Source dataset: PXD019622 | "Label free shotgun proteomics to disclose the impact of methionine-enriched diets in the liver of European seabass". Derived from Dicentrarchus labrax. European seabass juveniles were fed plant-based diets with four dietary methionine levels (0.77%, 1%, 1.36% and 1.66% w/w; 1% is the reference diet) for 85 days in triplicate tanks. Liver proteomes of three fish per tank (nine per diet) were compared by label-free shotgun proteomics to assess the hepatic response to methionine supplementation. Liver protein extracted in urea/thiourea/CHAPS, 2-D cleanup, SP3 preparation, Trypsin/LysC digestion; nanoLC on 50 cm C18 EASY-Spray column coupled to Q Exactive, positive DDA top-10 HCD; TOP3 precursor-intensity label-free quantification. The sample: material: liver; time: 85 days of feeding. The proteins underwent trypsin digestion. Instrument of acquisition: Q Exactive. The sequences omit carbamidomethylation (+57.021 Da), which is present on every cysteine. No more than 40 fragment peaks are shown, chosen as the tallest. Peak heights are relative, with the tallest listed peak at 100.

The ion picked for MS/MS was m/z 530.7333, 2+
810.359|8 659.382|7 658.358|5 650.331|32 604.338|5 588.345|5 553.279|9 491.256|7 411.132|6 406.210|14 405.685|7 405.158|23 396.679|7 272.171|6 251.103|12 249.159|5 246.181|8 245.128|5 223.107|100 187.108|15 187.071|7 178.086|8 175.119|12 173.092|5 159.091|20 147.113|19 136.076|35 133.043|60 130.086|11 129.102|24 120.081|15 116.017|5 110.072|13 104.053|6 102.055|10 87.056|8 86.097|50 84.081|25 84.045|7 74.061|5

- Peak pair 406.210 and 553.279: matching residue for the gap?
  The difference is 147.069, which corresponds to phenylalanine (F), residue mass 147.068.

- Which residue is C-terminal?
  K (lysine).

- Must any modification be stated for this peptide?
  The answer is no.

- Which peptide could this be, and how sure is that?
    SYCPFCVK 0.99

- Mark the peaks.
  Imm-K-NH3 (84.081), Imm-F (120.081), y1-H2O (129.102), y1-NH3 (130.086), Imm-C(cam) (133.043), Imm-Y (136.076), y1 (147.113), a2 (223.107), internal PF (245.128), y2 (246.181), b2 (251.103), internal CPF (405.158), y6^2+ (405.685), y3 (406.210), b3 (411.132), y4 (553.279), y5 (650.331), y6 (810.359)

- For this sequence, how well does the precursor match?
  Taking 530.7332 as the calculated m/z, the error equals +0.3 ppm.

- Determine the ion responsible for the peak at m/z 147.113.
  m/z 147.113 represents y1, namely the last residue (K), charge 1+.

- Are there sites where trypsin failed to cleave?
  No.

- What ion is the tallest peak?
  You are looking at a2 at m/z 223.107, which corresponds to the first 2 residues (SY), charge 1+, minus CO.